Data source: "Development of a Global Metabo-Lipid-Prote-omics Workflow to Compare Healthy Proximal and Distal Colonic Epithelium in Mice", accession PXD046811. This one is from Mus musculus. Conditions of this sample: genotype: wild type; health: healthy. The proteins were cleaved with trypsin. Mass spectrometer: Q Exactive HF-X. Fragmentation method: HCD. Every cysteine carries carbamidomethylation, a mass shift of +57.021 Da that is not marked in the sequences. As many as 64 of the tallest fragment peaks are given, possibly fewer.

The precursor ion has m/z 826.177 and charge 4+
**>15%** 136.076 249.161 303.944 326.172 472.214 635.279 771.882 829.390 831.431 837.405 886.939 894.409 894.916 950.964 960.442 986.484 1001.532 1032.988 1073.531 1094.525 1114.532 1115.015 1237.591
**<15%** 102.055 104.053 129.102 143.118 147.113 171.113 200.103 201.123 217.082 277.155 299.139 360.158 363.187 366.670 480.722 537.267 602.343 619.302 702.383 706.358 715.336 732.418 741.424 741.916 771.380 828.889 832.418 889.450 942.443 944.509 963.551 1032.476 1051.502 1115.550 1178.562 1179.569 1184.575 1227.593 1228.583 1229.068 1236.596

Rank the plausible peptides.
KSLEMLELGLSEAQVMMALSNHLNAVESEK [90%]

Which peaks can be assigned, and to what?
102.055 -> Imm-E, 104.053 -> Imm-M, 129.102 -> y1-H2O, 147.113 -> y1, 363.187 -> y3, 702.383 -> b6, 706.358 -> y13++, 771.882 -> y14++, 828.889 -> y15-NH3++, 829.390 -> y15-NH3++ isotope, 831.431 -> b7, 837.405 -> y15++, 886.939 -> y16++, 889.450 -> y8, 942.443 -> y17-NH3++, 944.509 -> b8, 950.964 -> y17++, 986.484 -> y18++, 1001.532 -> b9, 1094.525 -> y20++, 1179.569 -> y22++, 1227.593 -> y11
Further peaks fit a co-eluting peptide: RAEDYPIDLYYLMDLSYSMKDDLENVK (4+, m/z 825.64): 472.214 -> b4, 635.279 -> b5, 960.442 -> b8, 1073.531 -> b9